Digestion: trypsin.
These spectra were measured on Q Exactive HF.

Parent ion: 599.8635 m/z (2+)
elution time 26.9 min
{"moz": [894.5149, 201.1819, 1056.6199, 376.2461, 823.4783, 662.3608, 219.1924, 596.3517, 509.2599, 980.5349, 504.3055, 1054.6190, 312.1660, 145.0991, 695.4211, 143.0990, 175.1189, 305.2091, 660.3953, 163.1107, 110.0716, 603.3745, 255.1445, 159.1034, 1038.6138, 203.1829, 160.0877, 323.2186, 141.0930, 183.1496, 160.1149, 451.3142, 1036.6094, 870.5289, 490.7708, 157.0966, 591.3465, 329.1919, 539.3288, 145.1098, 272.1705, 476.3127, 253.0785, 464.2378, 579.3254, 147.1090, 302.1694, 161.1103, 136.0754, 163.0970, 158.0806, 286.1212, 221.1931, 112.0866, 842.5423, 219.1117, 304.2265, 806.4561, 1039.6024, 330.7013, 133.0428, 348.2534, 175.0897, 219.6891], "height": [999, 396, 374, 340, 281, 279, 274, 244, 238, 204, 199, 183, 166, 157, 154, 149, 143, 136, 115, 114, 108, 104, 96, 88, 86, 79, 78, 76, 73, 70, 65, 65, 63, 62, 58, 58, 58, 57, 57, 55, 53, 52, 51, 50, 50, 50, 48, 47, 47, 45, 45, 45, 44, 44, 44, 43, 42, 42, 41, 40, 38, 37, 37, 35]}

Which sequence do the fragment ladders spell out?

With m/z 599.8635 and charge 2+, the precursor has a neutral mass of 1197.712 Da.

The y-ion series, read from the C-terminus, with a start of 19.018 (water plus a proton):
y1 175.1189: +156.1011 = R
y2 272.1705: +97.0516 = P
y3 329.1919: +57.0214 = G
y5 539.3288: +210.1369 = a gap that could be L/I + P
y6 596.3517: +57.0229 = G
y7 695.4211: +99.0694 = V
y8 823.4783: +128.0572 = Q
What remains between the final y ion and the whole peptide (MH+)? 375.24 = A with the terminal +304.21

Here is the b series, read from the N-terminus and starting from a proton (1.007):
b1 376.2461: +375.2388 = A with the terminal +304.21
b2 504.3055: +128.0594 = Q
b3 603.3745: +99.0690 = V
b4 660.3953: +57.0208 = G
b6 870.5289: +210.1336 = a gap that could be L/I + P
MH+ - H2O - last b ion: 310.18 = unidentified residues

Reading, N- to C-terminus: (itraq8)-AQVG[210.1336]GPR (unresolved stretches are given as masses).

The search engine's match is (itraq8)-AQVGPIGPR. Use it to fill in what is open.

210.1336 = PI (calculated 210.137)
The whole peptide comes to 1197.714 Da, against 1197.712 measured.

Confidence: 99%
Fragment annotation:
- imm(R-NH3), 112.09
- y1, 175.12
- y2-NH3, 255.14
- y2, 272.17
- cleaved tag, 305.21
- y3-NH3, 312.17
- y3, 329.19
- a1, 348.25
- b1, 376.25
- a2, 476.31
- b2, 504.31
- y5, 539.33
- y6-NH3, 579.33
- precursor-NH3++, 591.35
- y6, 596.35
- b3, 603.37
- b4, 660.40
- y7, 695.42
- y8-NH3, 806.46
- y8, 823.48
- a6, 842.54
- b6, 870.53